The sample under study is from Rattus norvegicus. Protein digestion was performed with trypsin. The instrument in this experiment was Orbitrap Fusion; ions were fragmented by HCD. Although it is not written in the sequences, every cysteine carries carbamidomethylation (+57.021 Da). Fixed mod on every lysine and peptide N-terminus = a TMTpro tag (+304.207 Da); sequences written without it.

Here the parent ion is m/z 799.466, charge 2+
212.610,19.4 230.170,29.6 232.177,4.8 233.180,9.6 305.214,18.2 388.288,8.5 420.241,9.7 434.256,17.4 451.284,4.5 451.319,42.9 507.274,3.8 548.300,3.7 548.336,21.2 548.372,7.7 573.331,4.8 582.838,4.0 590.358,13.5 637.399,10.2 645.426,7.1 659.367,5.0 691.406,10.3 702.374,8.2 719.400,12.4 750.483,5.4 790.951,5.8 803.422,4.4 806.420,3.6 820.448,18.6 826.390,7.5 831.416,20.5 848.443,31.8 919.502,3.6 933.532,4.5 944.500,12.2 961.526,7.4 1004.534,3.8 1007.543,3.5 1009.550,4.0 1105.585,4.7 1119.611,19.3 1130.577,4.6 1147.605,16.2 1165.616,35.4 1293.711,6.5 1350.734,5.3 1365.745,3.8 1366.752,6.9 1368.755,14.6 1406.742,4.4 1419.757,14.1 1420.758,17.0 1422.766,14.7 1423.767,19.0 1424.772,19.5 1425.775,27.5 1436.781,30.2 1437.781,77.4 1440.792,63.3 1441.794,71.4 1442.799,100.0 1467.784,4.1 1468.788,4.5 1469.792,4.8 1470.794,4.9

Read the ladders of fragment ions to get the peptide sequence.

The precursor has m/z 799.466 and charge 2+, which gives a neutral mass of 1596.917 Da.

y series (read from the C-terminus; start 19.018, water plus a proton):
y1 451.319: +432.301 = K(+304.21)
y2 637.399: +186.080 = W
y3 750.483: +113.084 = L/I
What remains between the final y ion and the whole peptide (MH+)? 847.44 = a gap, not read here

b ladder as read from the N-terminus, with a proton (1.007) as the base:
b1 434.256: +433.249 = E with the terminal +304.21
b2 590.358: +156.102 = R
b3 719.400: +129.042 = E
b4 848.443: +129.043 = E
b5 961.526: +113.083 = L/I
b6 1147.605: +186.079 = W
Delta mass, final b ion to full peptide (MH+ minus water): 432.31 = K(+304.21)

Matched to EREELWK, 1596.912 Da calc. The mass differences alone cannot distinguish L from I.

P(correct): 99%
What each peak is:
305.21: tag ion
434.26: b1
451.32: y1
573.33: b2-NH3
582.84: y6²⁺
590.36: b2
637.40: y2
691.41: a3
702.37: b3-NH3
719.40: b3
750.48: y3
790.95: precursor-NH3²⁺
820.45: a4
831.42: b4-NH3
848.44: b4
933.53: a5
944.50: b5-NH3
961.53: b5
1119.61: a6
1130.58: b6-NH3
1147.61: b6